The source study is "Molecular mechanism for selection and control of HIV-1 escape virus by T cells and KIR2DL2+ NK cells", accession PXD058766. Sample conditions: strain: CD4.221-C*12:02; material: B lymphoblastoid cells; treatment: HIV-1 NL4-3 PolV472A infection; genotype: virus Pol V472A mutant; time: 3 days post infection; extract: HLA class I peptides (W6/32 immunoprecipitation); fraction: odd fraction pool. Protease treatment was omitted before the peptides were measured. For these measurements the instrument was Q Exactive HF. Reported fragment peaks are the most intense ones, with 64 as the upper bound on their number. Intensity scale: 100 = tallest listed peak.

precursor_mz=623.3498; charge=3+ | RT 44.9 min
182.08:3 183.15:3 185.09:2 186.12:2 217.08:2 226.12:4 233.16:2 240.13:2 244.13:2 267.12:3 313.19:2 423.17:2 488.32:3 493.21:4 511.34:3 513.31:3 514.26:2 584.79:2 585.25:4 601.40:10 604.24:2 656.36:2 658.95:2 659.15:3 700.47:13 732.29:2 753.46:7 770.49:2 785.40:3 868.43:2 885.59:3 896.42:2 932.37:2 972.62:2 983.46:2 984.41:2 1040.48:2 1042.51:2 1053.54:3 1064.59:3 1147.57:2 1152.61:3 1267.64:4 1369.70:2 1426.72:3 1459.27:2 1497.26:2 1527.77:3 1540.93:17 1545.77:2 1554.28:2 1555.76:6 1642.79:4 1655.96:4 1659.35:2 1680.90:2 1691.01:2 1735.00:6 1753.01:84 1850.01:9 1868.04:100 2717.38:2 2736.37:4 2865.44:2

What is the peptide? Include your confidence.
DPDGQRNLSGKVILRVT 99%

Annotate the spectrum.
mz,ion
1868.04,parent
1753.01,y16
1540.93,y14
700.47,y6
601.40,y5
1735.00,y16-H2O
1267.64,b12
1655.96,y15
885.59,y8
488.32,y4
972.62,y9
983.46,b9
1040.48,b10
868.43,a8
186.12,int(GK)
185.09,a2
584.79,b11^2
896.42,b8